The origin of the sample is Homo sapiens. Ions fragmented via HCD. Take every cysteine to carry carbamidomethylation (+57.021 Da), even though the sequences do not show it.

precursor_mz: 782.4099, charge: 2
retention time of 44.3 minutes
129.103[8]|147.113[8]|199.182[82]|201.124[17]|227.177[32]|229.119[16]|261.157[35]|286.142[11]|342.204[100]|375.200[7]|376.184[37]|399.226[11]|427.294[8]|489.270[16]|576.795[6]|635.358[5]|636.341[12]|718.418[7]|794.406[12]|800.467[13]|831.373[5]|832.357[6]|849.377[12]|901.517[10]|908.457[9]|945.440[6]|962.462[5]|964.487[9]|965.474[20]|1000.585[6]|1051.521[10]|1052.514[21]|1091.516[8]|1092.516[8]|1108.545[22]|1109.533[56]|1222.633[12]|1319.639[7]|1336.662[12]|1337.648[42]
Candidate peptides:
* IIDLGSGNGTFLN(deam)NK | 95%
Mods: deamidation on N13
Chemical formula: C68H110N18O24
Calculated mass: 1562.7940 Da
Precursor error: +7.2 ppm
Backbone bonds with an ion: 12 of 14
Organism: Homo sapiens
Observed mass: 1562.805 Da
Peaks accounted for: {"y1-H2O": 129.10, "y1": 147.11, "a2": 199.18, "int. ID-CO": 201.12, "b2": 227.18, "int. ID": 229.12, "y2": 261.16, "int. DLG": 286.14, "b3": 342.20, "y3": 376.18, "int. IDLG": 399.23, "y4": 489.27, "y5": 636.34, "y7": 794.41, "y8": 908.46, "y9": 965.47, "y10": 1052.51, "y11-H2O": 1091.52, "y11-NH3": 1092.52, "y11": 1109.53, "y13-H2O": 1319.64, "y13": 1337.65}